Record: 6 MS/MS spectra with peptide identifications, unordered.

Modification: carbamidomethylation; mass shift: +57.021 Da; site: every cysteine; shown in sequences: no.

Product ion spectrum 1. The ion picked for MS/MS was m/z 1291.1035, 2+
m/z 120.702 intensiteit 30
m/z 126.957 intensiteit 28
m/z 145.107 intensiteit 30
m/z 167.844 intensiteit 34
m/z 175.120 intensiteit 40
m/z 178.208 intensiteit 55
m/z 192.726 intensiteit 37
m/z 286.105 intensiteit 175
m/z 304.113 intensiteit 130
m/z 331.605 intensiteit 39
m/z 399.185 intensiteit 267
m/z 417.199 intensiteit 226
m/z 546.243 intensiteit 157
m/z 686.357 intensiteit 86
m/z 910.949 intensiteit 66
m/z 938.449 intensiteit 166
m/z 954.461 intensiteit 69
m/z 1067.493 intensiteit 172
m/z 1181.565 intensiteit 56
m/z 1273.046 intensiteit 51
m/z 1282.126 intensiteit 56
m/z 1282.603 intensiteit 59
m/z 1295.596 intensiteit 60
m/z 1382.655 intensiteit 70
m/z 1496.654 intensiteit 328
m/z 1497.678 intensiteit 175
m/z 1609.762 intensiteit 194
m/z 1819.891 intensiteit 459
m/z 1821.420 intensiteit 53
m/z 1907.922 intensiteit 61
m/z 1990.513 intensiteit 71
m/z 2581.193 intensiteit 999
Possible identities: {"[+42.0106]-SSSIEESPIINSDIEHDVTSSHR": 0.99}
Molecular formula: C106H169N31O44 | From protein: Sialin (LOC113498574, A0A7E5W2C9)
Annotation:
m/z 120.702 intensiteit 30 (?)
m/z 126.957 intensiteit 28 (?)
m/z 145.107 intensiteit 30 (?)
m/z 167.844 intensiteit 34 (?)
m/z 175.120 intensiteit 40 (y_1)
m/z 178.208 intensiteit 55 (?)
m/z 192.726 intensiteit 37 (?)
m/z 286.105 intensiteit 175 (b_3-H2O)
m/z 304.113 intensiteit 130 (b_3)
m/z 331.605 intensiteit 39 (?)
m/z 399.185 intensiteit 267 (b_4-H2O)
m/z 417.199 intensiteit 226 (b_4)
m/z 546.243 intensiteit 157 (b_5)
m/z 686.357 intensiteit 86 (y_6)
m/z 910.949 intensiteit 66 (?)
m/z 938.449 intensiteit 166 (y_8)
m/z 954.461 intensiteit 69 (?)
m/z 1067.493 intensiteit 172 (y_9)
m/z 1181.565 intensiteit 56 (b_11-H2O)
m/z 1273.046 intensiteit 51 (?)
m/z 1282.126 intensiteit 56 (?)
m/z 1282.603 intensiteit 59 (precursor-NH3²⁺)
m/z 1295.596 intensiteit 60 (y_11)
m/z 1382.655 intensiteit 70 (y_12)
m/z 1496.654 intensiteit 328 (y_13)
m/z 1497.678 intensiteit 175 (b_14-NH3)
m/z 1609.762 intensiteit 194 (y_14)
m/z 1819.891 intensiteit 459 (y_16)
m/z 1821.420 intensiteit 53 (?)
m/z 1907.922 intensiteit 61 (?)
m/z 1990.513 intensiteit 71 (?)
m/z 2581.193 intensiteit 999 (precursor)

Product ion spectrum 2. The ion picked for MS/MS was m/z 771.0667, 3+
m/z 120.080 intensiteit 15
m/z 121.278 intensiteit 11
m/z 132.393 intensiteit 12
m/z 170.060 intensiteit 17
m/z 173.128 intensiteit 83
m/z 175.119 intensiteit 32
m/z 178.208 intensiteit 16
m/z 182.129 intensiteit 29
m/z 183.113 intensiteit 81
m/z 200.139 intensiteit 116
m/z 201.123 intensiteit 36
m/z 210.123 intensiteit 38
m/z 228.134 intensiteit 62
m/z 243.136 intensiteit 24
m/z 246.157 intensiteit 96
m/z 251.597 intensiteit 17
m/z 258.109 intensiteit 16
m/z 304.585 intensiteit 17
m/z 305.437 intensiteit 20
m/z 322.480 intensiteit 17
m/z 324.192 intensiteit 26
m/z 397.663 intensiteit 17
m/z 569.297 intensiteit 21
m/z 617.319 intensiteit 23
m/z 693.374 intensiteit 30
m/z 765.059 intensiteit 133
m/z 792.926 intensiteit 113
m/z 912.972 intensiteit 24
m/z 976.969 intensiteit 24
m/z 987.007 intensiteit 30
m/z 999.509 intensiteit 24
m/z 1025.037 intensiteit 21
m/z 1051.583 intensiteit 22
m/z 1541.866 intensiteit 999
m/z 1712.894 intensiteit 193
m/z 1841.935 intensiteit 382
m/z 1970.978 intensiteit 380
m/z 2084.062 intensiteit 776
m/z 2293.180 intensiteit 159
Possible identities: {"QVLEEQAQALAERLDELEAR": 0.90}
Molecular formula: C97H163N29O36 | From protein: Uncharacterized protein LOC113494126 isoform X1 (LOC113494126, A0A7E5VIJ3)
Annotation:
m/z 120.080 intensiteit 15 (?)
m/z 121.278 intensiteit 11 (?)
m/z 132.393 intensiteit 12 (?)
m/z 170.060 intensiteit 17 (?)
m/z 173.128 intensiteit 83 (?)
m/z 175.119 intensiteit 32 (y_1)
m/z 178.208 intensiteit 16 (?)
m/z 182.129 intensiteit 29 (?)
m/z 183.113 intensiteit 81 (?)
m/z 200.139 intensiteit 116 (a_2)
m/z 201.123 intensiteit 36 (?)
m/z 210.123 intensiteit 38 (b_2-H2O)
m/z 228.134 intensiteit 62 (b_2)
m/z 243.136 intensiteit 24 (int. LE)
m/z 246.157 intensiteit 96 (y_2)
m/z 251.597 intensiteit 17 (?)
m/z 258.109 intensiteit 16 (int. EQ)
m/z 304.585 intensiteit 17 (?)
m/z 305.437 intensiteit 20 (?)
m/z 322.480 intensiteit 17 (?)
m/z 324.192 intensiteit 26 (b_3-NH3)
m/z 397.663 intensiteit 17 (?)
m/z 569.297 intensiteit 21 (?)
m/z 617.319 intensiteit 23 (y_5)
m/z 693.374 intensiteit 30 (y_12²⁺)
m/z 765.059 intensiteit 133 (precursor-H2O³⁺)
m/z 792.926 intensiteit 113 (y_14²⁺)
m/z 912.972 intensiteit 24 (?)
m/z 976.969 intensiteit 24 (?)
m/z 987.007 intensiteit 30 (?)
m/z 999.509 intensiteit 24 (?)
m/z 1025.037 intensiteit 21 (?)
m/z 1051.583 intensiteit 22 (?)
m/z 1541.866 intensiteit 999 (?)
m/z 1712.894 intensiteit 193 (y_15)
m/z 1841.935 intensiteit 382 (y_16)
m/z 1970.978 intensiteit 380 (y_17)
m/z 2084.062 intensiteit 776 (y_18)
m/z 2293.180 intensiteit 159 (?)

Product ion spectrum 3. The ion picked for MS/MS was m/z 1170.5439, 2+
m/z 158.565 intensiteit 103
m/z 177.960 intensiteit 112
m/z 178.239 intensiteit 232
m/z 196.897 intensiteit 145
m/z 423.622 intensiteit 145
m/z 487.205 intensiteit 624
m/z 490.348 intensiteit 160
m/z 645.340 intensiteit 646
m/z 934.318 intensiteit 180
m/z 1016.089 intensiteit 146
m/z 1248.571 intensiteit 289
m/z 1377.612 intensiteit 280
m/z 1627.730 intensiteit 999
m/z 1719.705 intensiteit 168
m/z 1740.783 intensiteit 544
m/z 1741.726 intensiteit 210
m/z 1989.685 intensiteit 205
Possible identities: {"DEIEIISYESEQQMPEIMR": 0.90}
Molecular formula: C99H158N24O37S2 | From protein: N-terminal methionine N(alpha)-acetyltransferase NatC (LOC113495848, A0A7E5VQM8)
Annotation:
m/z 158.565 intensiteit 103 (?)
m/z 177.960 intensiteit 112 (?)
m/z 178.239 intensiteit 232 (?)
m/z 196.897 intensiteit 145 (?)
m/z 423.622 intensiteit 145 (?)
m/z 487.205 intensiteit 624 (b_4)
m/z 490.348 intensiteit 160 (?)
m/z 645.340 intensiteit 646 (y_5)
m/z 934.318 intensiteit 180 (?)
m/z 1016.089 intensiteit 146 (?)
m/z 1248.571 intensiteit 289 (y_10)
m/z 1377.612 intensiteit 280 (y_11)
m/z 1627.730 intensiteit 999 (y_13)
m/z 1719.705 intensiteit 168 (?)
m/z 1740.783 intensiteit 544 (y_14)
m/z 1741.726 intensiteit 210 (?)
m/z 1989.685 intensiteit 205 (?)

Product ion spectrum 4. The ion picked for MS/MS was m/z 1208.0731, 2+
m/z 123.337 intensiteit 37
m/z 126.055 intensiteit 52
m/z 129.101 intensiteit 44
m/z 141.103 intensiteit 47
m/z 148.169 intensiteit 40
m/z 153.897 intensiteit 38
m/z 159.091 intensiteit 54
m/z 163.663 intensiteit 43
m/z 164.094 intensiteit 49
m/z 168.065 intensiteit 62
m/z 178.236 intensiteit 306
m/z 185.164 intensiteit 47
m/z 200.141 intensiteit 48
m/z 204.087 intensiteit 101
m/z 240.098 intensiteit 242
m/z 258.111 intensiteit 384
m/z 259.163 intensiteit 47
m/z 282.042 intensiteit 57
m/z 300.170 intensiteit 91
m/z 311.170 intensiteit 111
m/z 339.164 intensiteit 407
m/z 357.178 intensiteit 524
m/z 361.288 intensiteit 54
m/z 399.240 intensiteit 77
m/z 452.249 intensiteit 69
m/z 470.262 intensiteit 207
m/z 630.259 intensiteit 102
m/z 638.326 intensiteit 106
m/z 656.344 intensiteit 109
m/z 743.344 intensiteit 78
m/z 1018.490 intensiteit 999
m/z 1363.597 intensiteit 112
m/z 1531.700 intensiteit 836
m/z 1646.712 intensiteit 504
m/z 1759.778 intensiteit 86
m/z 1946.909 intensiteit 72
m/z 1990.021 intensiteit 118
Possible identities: {"EQVLWLDPASEEPCSGEVLEK": 0.90}
Molecular formula: C105H163N25O38S | From protein: Cap-specific mRNA (nucleoside-2'-O-)-methyltransferase 1 (LOC113498702, A0A7E5W1W8)
Annotation:
m/z 123.337 intensiteit 37 (?)
m/z 126.055 intensiteit 52 (?)
m/z 129.101 intensiteit 44 (?)
m/z 141.103 intensiteit 47 (?)
m/z 148.169 intensiteit 40 (?)
m/z 153.897 intensiteit 38 (?)
m/z 159.091 intensiteit 54 (immonium W)
m/z 163.663 intensiteit 43 (?)
m/z 164.094 intensiteit 49 (?)
m/z 168.065 intensiteit 62 (?)
m/z 178.236 intensiteit 306 (?)
m/z 185.164 intensiteit 47 (?)
m/z 200.141 intensiteit 48 (?)
m/z 204.087 intensiteit 101 (?)
m/z 240.098 intensiteit 242 (b_2-H2O)
m/z 258.111 intensiteit 384 (b_2)
m/z 259.163 intensiteit 47 (?)
m/z 282.042 intensiteit 57 (?)
m/z 300.170 intensiteit 91 (int. LW)
m/z 311.170 intensiteit 111 (?)
m/z 339.164 intensiteit 407 (b_3-H2O)
m/z 357.178 intensiteit 524 (b_3)
m/z 361.288 intensiteit 54 (?)
m/z 399.240 intensiteit 77 (int. VLW)
m/z 452.249 intensiteit 69 (b_4-H2O)
m/z 470.262 intensiteit 207 (b_4)
m/z 630.259 intensiteit 102 (int. PCSGEV)
m/z 638.326 intensiteit 106 (b_5-H2O)
m/z 656.344 intensiteit 109 (b_5)
m/z 743.344 intensiteit 78 (?)
m/z 1018.490 intensiteit 999 (y_9)
m/z 1363.597 intensiteit 112 (y_12)
m/z 1531.700 intensiteit 836 (y_14)
m/z 1646.712 intensiteit 504 (y_15)
m/z 1759.778 intensiteit 86 (y_16)
m/z 1946.909 intensiteit 72 (?)
m/z 1990.021 intensiteit 118 (?)

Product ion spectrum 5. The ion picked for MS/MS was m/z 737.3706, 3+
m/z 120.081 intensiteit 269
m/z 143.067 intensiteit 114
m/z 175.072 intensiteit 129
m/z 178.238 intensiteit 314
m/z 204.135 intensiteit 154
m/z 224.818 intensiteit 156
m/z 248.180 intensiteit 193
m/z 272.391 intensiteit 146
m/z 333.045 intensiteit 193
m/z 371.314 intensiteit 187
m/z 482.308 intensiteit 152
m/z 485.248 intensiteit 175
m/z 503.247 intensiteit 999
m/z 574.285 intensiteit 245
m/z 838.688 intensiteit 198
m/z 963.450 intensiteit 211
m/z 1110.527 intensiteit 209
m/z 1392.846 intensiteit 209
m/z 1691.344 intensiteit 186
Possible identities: {"SSETTPLSALIFNFQAPSDGK": 0.90}
Molecular formula: C98H152N24O34 | From protein: oligopeptidase A (LOC113498031, A0A7E5VZF6)
Annotation:
m/z 120.081 intensiteit 269 (immonium F)
m/z 143.067 intensiteit 114 (?)
m/z 175.072 intensiteit 129 (b_2)
m/z 178.238 intensiteit 314 (?)
m/z 204.135 intensiteit 154 (y_2)
m/z 224.818 intensiteit 156 (?)
m/z 248.180 intensiteit 193 (?)
m/z 272.391 intensiteit 146 (?)
m/z 333.045 intensiteit 193 (?)
m/z 371.314 intensiteit 187 (?)
m/z 482.308 intensiteit 152 (?)
m/z 485.248 intensiteit 175 (?)
m/z 503.247 intensiteit 999 (y_5)
m/z 574.285 intensiteit 245 (y_6)
m/z 838.688 intensiteit 198 (?)
m/z 963.450 intensiteit 211 (y_9)
m/z 1110.527 intensiteit 209 (y_10)
m/z 1392.846 intensiteit 209 (?)
m/z 1691.344 intensiteit 186 (?)

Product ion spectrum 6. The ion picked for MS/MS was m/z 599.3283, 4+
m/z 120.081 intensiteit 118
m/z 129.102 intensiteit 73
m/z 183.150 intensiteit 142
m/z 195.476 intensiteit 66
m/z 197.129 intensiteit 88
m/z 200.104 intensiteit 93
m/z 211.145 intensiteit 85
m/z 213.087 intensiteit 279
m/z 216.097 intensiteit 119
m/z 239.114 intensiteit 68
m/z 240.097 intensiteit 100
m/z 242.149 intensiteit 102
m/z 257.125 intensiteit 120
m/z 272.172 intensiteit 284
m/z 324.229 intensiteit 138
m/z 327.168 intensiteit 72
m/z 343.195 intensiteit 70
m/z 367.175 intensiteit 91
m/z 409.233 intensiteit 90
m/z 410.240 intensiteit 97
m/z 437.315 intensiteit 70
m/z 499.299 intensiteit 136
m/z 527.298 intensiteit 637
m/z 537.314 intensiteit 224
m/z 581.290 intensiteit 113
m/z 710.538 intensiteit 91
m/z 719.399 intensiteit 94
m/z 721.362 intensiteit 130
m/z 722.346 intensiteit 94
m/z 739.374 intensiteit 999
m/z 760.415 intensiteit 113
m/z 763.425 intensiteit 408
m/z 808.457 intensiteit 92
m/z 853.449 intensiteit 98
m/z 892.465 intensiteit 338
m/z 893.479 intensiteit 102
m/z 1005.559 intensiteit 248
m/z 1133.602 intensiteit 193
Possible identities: {"RAGLEPDPLAQIQIESGPLHPR": 0.90}
Molecular formula: C105H172N32O32
Annotation:
m/z 120.081 intensiteit 118 (?)
m/z 129.102 intensiteit 73 (?)
m/z 183.150 intensiteit 142 (int. PL-CO)
m/z 195.476 intensiteit 66 (?)
m/z 197.129 intensiteit 88 (?)
m/z 200.104 intensiteit 93 (int. AQ)
m/z 211.145 intensiteit 85 (int. PL)
m/z 213.087 intensiteit 279 (int. PD)
m/z 216.097 intensiteit 119 (?)
m/z 239.114 intensiteit 68 (?)
m/z 240.097 intensiteit 100 (?)
m/z 242.149 intensiteit 102 (int. QI)
m/z 257.125 intensiteit 120 (?)
m/z 272.172 intensiteit 284 (y_2)
m/z 324.229 intensiteit 138 (?)
m/z 327.168 intensiteit 72 (?)
m/z 343.195 intensiteit 70 (?)
m/z 367.175 intensiteit 91 (?)
m/z 409.233 intensiteit 90 (y_3)
m/z 410.240 intensiteit 97 (int. PLAQ)
m/z 437.315 intensiteit 70 (?)
m/z 499.299 intensiteit 136 (a_5)
m/z 527.298 intensiteit 637 (b_5)
m/z 537.314 intensiteit 224 (?)
m/z 581.290 intensiteit 113 (?)
m/z 710.538 intensiteit 91 (?)
m/z 719.399 intensiteit 94 (?)
m/z 721.362 intensiteit 130 (b_7-H2O)
m/z 722.346 intensiteit 94 (b_7-NH3)
m/z 739.374 intensiteit 999 (b_7)
m/z 760.415 intensiteit 113 (?)
m/z 763.425 intensiteit 408 (y_7)
m/z 808.457 intensiteit 92 (?)
m/z 853.449 intensiteit 98 (?)
m/z 892.465 intensiteit 338 (y_8)
m/z 893.479 intensiteit 102 (?)
m/z 1005.559 intensiteit 248 (y_9)
m/z 1133.602 intensiteit 193 (y_10)

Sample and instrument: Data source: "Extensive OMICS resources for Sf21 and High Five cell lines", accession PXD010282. Species listed for the study: Spodoptera frugiperda and Trichoplusia ni. Proteolysis was carried out with trypsin. Multiply charged fragments may be listed at their singly charged m/z, since the data were charge-deconvoluted.